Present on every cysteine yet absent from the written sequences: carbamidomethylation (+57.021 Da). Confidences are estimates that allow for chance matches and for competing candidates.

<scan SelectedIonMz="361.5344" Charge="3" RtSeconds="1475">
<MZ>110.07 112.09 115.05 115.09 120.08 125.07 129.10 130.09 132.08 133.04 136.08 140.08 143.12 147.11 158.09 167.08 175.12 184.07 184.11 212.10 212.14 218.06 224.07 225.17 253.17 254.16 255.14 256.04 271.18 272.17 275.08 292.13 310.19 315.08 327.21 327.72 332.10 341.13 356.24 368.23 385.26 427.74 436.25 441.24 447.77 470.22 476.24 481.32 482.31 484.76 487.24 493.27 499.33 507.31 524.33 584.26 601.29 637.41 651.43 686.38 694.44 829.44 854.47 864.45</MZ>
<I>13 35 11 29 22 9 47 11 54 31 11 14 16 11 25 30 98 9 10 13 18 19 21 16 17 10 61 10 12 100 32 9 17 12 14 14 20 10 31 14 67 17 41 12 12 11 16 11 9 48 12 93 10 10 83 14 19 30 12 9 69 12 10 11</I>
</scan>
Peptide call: PNCGIRLPR (99%)
Calculated monoisotopic mass: 1081.5815 Da; Backbone bonds with an ion: 8 of 8; Observed mass: 1081.581 Da
Peak assignments:
* 112.09 = imm. R-NH3
* 133.04 = imm. C(cam)
* 158.09 = y_1-NH3
* 175.12 = y_1
* 184.11 = a_2
* 212.10 = b_2
* 218.06 = internal CG
* 254.16 = y_2-H2O
* 255.14 = y_2-NH3
* 271.18 = y_4++
* 272.17 = y_2
* 275.08 = internal NC
* 327.21 = internal GIR
* 327.72 = y_5++
* 332.10 = internal NCG
* 356.24 = y_6++
* 368.23 = y_3-NH3
* 385.26 = y_3
* 427.74 = y_7-NH3++
* 436.25 = y_7++
* 484.76 = y_8-NH3++
* 487.24 = internal CGIR
* 493.27 = y_8++
* 524.33 = y_4-NH3
* 637.41 = y_5-NH3
* 694.44 = y_6-NH3
* 854.47 = y_7-NH3

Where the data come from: Sample details: run type: standard. Precursor fragmentation: HCD. Source: synthetic peptides.